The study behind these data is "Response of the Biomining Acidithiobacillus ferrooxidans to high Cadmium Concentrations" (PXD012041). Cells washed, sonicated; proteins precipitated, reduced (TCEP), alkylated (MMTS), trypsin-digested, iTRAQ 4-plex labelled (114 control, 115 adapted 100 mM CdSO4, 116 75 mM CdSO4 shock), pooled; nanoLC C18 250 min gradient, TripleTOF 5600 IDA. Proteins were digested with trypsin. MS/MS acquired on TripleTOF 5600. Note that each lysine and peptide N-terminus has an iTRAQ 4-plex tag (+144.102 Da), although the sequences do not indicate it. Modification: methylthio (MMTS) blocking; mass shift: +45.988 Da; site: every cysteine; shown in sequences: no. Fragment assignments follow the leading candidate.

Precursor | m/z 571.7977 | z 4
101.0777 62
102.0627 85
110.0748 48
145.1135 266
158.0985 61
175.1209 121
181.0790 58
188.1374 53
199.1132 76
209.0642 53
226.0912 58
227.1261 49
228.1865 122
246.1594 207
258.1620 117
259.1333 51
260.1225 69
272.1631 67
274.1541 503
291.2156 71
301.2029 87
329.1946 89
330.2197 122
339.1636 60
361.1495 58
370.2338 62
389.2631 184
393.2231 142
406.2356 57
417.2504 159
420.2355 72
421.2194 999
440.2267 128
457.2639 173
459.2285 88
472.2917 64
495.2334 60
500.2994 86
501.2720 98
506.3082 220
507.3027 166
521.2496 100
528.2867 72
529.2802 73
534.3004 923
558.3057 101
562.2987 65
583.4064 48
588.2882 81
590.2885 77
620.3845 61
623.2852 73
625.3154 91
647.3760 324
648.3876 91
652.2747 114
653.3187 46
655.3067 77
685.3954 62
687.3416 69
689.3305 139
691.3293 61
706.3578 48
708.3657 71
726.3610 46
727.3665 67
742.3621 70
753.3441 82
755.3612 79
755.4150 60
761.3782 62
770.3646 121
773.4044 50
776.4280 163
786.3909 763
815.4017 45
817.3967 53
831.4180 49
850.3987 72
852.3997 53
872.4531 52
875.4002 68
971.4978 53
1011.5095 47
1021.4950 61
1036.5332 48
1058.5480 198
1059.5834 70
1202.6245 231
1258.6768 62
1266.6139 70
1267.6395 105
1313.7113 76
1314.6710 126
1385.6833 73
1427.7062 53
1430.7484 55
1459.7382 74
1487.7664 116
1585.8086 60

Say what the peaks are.
175.12,y1
521.25,y4
753.34,y6
850.40,y7
274.15,b1
421.22,b2
534.30,b3
647.38,b4
776.43,b5
329.19,y3-CH4SO
588.29,y5-CH4SO
786.39,y7-CH4SO
625.32,y10-NH3++
689.33,y11-NH3++
872.45,b6-H2O
246.16,a1
393.22,a2
506.31,a3

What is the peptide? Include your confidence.
EFILENQSGKPTMQAM(+15.99)R
ID confidence: very likely, 95%
Not ruled out: nothing close

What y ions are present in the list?
y1, y4, y6 and y7.

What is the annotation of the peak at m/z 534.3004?
Identity of m/z 534.3004: b3 - the first 3 residues (EFI), charge 1+.

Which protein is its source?
Ketol-acid reductoisomerase (NADP(+)) (ilvC, B5EP52), residues 289 to 305.

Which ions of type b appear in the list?
b1, b2, b3, b4 and b5.